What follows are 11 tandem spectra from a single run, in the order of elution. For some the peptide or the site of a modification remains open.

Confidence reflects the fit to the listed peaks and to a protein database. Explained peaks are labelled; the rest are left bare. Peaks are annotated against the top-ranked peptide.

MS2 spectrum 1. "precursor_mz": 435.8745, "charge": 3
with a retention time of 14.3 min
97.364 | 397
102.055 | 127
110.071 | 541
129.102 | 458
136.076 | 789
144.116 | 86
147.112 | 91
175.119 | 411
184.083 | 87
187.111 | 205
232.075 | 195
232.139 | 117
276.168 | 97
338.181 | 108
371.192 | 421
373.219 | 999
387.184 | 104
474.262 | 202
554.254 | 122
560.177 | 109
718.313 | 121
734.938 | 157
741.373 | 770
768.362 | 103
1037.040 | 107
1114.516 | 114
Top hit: no reliable match

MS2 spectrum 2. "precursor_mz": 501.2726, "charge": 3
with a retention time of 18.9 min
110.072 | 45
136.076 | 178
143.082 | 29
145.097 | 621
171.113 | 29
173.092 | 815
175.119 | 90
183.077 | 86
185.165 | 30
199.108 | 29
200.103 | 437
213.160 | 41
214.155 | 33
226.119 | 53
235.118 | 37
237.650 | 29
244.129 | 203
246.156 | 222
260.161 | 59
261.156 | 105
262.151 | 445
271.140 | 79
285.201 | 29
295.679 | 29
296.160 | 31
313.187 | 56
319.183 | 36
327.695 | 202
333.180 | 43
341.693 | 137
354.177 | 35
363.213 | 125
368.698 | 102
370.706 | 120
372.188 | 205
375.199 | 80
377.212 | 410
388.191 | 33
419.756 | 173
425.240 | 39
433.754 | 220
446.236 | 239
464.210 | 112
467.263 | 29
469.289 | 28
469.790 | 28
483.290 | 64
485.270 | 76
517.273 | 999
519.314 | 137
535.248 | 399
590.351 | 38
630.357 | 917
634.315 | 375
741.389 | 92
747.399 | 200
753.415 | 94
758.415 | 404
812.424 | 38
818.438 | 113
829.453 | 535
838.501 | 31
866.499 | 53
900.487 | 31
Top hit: not identified
Seems to contain ions of: KRPHYAIVASDSR, charge 3, m/z 500.61; its peaks: y1 175.119, y2 262.151, b2 285.201, y4 464.210, b4 519.314, y5 535.248, y6 634.315, y7 747.399, b6 753.415, y8 818.438, b7 866.499

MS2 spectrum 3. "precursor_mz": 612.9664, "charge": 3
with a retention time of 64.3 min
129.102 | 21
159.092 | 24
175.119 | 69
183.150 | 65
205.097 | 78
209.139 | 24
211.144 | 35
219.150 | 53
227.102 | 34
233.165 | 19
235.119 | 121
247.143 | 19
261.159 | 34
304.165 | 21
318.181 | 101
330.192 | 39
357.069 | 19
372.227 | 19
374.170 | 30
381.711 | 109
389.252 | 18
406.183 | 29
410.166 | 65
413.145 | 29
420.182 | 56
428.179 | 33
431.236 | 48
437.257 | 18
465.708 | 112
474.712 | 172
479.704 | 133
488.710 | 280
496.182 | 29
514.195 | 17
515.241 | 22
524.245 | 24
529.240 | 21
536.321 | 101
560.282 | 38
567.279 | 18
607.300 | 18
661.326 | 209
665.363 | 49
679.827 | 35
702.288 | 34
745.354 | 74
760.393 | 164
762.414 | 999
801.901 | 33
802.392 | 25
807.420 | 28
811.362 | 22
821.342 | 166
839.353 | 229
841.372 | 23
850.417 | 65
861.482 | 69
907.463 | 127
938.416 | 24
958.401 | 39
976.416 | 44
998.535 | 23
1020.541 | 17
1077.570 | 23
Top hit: no peptide assigned
Seems to contain ions of: FGLFVTEAGQR, charge 2, m/z 612.82; its peaks: y1 175.119, b2 205.097, b3 318.181, y4 431.236, y5 560.282, y6 661.326, b6 665.363, y7 760.393, y8 907.463, y9 1020.541, y10 1077.570

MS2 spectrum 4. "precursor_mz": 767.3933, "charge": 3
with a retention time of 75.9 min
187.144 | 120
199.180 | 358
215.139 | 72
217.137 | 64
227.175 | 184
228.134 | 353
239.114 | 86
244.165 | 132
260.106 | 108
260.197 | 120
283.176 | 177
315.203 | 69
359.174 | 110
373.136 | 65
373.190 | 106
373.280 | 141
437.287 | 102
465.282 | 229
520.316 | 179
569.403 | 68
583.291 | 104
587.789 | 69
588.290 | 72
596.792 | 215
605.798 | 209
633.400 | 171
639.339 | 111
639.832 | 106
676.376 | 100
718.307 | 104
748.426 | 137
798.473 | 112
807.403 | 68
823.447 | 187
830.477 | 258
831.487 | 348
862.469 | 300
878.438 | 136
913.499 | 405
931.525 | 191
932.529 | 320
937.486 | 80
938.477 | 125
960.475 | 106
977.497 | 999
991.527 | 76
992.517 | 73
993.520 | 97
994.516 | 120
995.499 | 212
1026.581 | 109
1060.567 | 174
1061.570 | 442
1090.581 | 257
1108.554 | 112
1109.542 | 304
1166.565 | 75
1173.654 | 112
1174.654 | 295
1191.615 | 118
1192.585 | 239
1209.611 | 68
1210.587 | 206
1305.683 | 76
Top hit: none found
Seems to contain ions of: IITHPNFNGNTLDNDIM[Oxidation]LIK, charge 3, m/z 767.06; its peaks: b2 227.175, y2 260.197, y3 373.280, b4 465.282, y4 520.316, y5 633.400, b6 676.376, y6 748.426, b7 823.447, y7 862.469, b8 937.486, y8 977.497, b9 994.516, y9 1090.581, b10 1108.554

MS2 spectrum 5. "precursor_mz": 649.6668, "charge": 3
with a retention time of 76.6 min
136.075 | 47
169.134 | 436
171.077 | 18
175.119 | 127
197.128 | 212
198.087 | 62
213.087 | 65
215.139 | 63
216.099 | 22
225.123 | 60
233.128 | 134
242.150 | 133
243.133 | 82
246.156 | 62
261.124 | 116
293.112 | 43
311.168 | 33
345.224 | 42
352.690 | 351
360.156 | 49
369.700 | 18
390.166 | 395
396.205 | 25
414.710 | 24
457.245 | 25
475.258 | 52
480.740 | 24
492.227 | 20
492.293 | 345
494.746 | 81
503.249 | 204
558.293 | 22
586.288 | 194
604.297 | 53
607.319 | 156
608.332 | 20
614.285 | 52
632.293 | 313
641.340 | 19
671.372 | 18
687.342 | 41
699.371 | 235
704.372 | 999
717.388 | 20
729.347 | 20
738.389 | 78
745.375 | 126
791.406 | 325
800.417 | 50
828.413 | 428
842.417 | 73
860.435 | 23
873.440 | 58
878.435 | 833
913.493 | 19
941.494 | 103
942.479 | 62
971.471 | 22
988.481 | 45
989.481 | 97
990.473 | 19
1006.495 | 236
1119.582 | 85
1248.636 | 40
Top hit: unidentified

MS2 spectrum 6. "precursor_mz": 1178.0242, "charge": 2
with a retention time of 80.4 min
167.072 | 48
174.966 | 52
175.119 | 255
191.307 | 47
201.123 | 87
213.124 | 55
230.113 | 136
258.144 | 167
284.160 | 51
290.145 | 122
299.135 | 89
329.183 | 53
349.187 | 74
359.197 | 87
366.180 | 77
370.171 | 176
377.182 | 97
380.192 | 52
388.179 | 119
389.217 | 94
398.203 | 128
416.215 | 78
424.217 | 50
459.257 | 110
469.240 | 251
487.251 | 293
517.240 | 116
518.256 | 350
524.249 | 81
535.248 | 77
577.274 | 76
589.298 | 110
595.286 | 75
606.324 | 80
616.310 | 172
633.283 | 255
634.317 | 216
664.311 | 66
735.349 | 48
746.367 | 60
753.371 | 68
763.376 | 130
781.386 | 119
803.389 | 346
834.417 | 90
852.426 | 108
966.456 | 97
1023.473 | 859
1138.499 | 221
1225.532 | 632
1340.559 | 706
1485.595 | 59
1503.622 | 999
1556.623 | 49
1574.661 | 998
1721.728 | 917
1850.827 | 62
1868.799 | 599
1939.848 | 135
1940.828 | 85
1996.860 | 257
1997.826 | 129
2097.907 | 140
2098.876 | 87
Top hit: not identified

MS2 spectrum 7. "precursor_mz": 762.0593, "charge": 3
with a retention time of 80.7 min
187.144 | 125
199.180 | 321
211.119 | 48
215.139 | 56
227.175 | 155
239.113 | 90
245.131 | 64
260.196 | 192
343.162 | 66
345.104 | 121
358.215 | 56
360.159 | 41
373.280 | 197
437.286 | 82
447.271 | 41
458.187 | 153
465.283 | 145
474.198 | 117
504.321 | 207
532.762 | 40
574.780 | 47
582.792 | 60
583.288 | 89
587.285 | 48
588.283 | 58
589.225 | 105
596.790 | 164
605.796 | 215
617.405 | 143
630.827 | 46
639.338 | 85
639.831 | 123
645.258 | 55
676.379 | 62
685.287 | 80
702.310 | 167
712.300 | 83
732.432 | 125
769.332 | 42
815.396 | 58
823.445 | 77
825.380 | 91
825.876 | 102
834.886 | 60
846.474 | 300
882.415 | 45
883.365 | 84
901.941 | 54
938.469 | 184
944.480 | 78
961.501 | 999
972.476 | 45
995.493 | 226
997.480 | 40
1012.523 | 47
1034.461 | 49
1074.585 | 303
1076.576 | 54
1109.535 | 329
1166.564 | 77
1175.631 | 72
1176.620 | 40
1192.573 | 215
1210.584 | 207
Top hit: no confident match

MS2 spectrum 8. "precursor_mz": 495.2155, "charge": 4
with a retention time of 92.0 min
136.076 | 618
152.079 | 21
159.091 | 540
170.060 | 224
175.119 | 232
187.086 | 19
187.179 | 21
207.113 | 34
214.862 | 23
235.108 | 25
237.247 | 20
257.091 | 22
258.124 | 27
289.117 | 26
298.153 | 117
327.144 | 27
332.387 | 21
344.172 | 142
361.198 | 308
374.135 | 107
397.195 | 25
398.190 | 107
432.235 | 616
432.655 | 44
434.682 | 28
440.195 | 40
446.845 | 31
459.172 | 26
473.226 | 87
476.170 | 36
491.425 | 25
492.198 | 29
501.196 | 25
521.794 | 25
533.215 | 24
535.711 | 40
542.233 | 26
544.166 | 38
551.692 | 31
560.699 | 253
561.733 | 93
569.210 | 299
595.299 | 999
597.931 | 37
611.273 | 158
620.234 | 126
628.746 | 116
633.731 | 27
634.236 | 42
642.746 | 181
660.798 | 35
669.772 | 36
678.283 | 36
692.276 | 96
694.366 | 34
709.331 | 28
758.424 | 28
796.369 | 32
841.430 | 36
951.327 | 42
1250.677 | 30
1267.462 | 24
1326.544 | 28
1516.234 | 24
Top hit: unassigned

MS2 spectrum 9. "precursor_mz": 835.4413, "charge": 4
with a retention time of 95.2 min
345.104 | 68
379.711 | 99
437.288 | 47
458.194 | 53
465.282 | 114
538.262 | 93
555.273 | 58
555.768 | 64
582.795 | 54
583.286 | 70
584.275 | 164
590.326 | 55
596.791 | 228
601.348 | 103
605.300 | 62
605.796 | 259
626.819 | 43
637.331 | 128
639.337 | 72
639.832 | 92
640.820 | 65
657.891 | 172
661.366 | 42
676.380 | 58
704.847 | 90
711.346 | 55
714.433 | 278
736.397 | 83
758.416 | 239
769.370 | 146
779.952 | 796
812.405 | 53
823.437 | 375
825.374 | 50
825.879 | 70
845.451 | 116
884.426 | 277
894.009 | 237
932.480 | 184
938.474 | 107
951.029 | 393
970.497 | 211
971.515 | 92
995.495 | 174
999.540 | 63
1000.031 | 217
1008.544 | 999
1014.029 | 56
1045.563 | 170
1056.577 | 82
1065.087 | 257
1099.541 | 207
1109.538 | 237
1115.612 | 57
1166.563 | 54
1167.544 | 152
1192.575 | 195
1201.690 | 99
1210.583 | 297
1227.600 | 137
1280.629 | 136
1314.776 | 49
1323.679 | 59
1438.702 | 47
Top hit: unassigned
Seems to contain ions of: PGFRPDVDPEGLQEFSVVFTDR, charge 3, m/z 836.41; its peaks: y4 538.262, y5 637.331, y6 736.397, y7 823.437, b8 884.426, y8 970.497, y9 1099.541, b11 1167.544, y10 1227.600, b12 1280.629

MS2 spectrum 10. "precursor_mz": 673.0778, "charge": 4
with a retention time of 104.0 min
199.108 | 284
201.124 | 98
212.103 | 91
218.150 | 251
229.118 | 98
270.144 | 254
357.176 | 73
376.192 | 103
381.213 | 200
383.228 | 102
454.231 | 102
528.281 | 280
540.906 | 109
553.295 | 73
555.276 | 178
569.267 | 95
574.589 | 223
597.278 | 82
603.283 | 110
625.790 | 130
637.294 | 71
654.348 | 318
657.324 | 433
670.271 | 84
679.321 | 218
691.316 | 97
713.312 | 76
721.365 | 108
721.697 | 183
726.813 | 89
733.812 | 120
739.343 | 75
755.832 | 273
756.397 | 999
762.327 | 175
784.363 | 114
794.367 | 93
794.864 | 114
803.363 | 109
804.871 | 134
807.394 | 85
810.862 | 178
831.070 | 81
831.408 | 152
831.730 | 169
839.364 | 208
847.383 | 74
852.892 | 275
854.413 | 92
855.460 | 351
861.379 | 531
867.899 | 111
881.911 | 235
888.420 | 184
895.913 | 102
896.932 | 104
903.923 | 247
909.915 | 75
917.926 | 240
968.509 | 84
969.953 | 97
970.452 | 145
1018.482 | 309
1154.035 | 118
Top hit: unidentified

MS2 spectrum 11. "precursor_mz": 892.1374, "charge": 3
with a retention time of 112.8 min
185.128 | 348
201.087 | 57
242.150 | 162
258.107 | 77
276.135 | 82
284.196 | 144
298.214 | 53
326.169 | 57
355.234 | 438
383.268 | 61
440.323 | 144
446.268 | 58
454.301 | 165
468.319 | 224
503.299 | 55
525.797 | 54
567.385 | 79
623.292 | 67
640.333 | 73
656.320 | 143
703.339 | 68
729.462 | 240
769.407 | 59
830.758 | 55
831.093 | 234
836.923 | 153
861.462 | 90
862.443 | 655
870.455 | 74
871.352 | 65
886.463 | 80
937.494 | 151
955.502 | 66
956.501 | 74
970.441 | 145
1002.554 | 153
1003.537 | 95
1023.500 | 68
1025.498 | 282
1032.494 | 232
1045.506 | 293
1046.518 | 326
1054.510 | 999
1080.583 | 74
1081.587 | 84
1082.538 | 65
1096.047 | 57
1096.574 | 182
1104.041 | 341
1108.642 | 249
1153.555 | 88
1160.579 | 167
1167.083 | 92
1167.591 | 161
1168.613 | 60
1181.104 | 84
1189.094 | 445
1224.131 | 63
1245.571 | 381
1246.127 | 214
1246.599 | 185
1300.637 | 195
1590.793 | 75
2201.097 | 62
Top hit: unassigned

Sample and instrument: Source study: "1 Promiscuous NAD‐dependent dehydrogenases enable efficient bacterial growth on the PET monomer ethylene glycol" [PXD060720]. The sample originates from Paracoccus denitrificans SD1. The sample: material: cells. Proteins were proteolysed with trypsin. MS/MS on Orbitrap Exploris 480, fragmentation by HCD.